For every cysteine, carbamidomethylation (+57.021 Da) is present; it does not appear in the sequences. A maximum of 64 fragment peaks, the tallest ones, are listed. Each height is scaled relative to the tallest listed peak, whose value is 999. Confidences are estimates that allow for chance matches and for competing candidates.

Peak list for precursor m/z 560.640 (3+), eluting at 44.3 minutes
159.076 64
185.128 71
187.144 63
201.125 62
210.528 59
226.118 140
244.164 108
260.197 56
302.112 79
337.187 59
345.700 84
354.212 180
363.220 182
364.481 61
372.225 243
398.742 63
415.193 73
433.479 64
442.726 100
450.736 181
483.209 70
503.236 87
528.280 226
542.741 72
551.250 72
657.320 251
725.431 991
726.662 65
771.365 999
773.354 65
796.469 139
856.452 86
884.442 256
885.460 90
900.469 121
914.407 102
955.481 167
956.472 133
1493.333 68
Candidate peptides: {"REEIENLAPQKPQK": 0.99}
Matched intensity: 69%; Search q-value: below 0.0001; Measured neutral mass: 1678.898 Da; Stretches of unproven order: R1-E3, P9-K11, P12-K14
Explained peaks: 771.365 b6 | 725.431 y6 | 884.442 b7 | 657.320 b5 | 372.225 y3 | 528.280 b4 | 363.220 y6^2 | 354.212 y3-18 | 955.481 b8 | 226.118 internal PQ | 796.469 y7 | 442.726 b7^2 | 856.452 a7 | 415.193 b3 | 185.128 internal LA | 398.742 y7^2

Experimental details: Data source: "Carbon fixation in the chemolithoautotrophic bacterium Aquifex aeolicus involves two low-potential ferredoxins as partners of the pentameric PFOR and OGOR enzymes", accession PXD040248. The sample was obtained from Aquifex aeolicus. Cells lysed, total soluble and membrane proteins solubilised in 5% SDS, trypsin digested on S-Trap micro columns; nano-LC C18 (EASY-spray) on Q Exactive Plus, top-10 data-dependent acquisition, Proteome Discoverer/Sequest search. The sample: strain: VF5; material: cells; medium: SME mineral medium with thiosulfate under H2/CO2; time: late exponential phase; extract: total protein extract (5% SDS), S-Trap digestion. Protein digestion was performed with trypsin. Fragmentation used: HCD.